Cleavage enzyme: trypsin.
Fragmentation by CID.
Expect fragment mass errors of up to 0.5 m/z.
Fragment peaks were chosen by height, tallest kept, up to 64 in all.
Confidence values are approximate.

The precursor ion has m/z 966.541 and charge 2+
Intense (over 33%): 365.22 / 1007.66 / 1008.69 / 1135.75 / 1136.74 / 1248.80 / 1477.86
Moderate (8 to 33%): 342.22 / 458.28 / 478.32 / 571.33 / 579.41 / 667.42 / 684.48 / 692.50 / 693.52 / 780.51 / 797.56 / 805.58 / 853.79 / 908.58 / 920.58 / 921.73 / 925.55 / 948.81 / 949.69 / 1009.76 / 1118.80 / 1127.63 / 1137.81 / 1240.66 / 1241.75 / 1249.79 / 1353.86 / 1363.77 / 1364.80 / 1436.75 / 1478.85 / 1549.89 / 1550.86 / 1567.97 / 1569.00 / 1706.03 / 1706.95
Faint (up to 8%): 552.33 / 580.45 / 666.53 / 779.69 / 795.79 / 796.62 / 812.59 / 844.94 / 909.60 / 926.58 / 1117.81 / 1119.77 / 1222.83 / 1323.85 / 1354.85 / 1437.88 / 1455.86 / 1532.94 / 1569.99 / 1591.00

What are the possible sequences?
ILDLNDLQSDILTIAFK (confidence 99%)

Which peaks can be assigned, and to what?
342.22 b3, 365.22 y3, 478.32 y4, 552.33 b5-NH3, 579.41 y5, 580.45 y5 M+1, 666.53 b6-H2O, 667.42 b6-NH3, 684.48 b6, 692.50 y6, 693.52 y6 M+1, 780.51 b7-NH3, 797.56 b7, 805.58 y7, 853.79 y15 2+, 908.58 b8-NH3, 909.60 b8-NH3 M+1, 920.58 y8, 921.73 y8 M+1, 925.55 b8, 926.58 b8 M+1, 1007.66 y9, 1008.69 y9 M+1, 1117.81 y10-H2O, 1127.63 b10, 1135.75 y10, 1136.74 y10 M+1, 1222.83 b11-H2O, 1240.66 b11, 1241.75 b11 M+1, 1248.80 y11, 1249.79 y11 M+1, 1353.86 b12, 1354.85 b12 M+1, 1363.77 y12, 1364.80 y12 M+1, 1436.75 b13-H2O, 1477.86 y13, 1478.85 y13 M+1, 1549.89 b14-H2O, 1567.97 b14, 1569.00 b14 M+1, 1591.00 y14, 1706.03 y15, 1706.95 y15 M+1